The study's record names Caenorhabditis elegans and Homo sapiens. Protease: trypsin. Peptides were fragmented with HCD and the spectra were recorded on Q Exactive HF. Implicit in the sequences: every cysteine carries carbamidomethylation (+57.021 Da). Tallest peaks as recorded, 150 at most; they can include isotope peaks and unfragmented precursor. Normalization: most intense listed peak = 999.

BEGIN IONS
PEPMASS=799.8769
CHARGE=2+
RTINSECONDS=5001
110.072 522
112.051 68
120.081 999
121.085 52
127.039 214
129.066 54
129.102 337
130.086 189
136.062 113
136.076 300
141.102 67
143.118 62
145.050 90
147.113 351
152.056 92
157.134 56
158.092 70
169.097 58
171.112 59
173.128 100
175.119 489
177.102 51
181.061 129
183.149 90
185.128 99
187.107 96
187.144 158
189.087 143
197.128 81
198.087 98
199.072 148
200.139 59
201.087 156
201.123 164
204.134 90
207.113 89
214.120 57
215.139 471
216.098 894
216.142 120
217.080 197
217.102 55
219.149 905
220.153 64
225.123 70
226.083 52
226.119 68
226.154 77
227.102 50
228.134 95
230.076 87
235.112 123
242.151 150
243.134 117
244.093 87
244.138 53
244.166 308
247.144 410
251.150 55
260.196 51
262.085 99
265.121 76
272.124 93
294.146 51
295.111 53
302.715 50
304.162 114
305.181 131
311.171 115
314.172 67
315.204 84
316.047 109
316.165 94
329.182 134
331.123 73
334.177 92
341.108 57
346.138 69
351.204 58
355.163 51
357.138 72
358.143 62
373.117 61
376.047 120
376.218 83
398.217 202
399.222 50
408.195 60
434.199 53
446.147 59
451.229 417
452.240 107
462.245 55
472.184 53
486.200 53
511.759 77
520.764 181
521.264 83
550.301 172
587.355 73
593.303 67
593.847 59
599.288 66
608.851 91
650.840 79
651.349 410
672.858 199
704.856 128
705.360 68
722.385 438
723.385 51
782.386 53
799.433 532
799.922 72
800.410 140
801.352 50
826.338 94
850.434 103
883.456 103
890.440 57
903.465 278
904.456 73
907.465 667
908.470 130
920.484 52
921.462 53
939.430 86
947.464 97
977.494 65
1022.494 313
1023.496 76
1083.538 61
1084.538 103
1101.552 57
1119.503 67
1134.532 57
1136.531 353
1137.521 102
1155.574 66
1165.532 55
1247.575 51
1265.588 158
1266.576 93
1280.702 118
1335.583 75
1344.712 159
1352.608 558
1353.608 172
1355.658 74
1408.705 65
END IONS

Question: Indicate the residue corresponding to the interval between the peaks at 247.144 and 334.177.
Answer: A difference of 87.033 is observed; it matches serine (S), residue mass 87.032.

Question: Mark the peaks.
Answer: 120.08 [immonium F], 121.09 [immonium F 13C], 158.09 [y1-NH3], 175.12 [y1], 219.15 [a2], 220.15 [a2 13C], 247.14 [b2], 304.16 [y2], 316.17 [b3-H2O], 331.12 [SEN internal], 334.18 [b3], 434.20 [y3-NH3], 451.23 [y3], 550.30 [y4], 651.35 [y5], 722.39 [y6], 723.39 [y6 13C], 850.43 [y7], 890.44 [y8-NH3], 907.47 [y8], 908.47 [y8 13C], 1022.49 [y9], 1023.50 [y9 13C], 1119.50 [y10-NH3], 1136.53 [y10], 1247.58 [y11-H2O], 1265.59 [y11], 1335.58 [y12-NH3], 1352.61 [y12], 1353.61 [y12 13C]

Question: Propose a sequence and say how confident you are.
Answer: VFSENDGQATVFER
Confidence in the match: very strong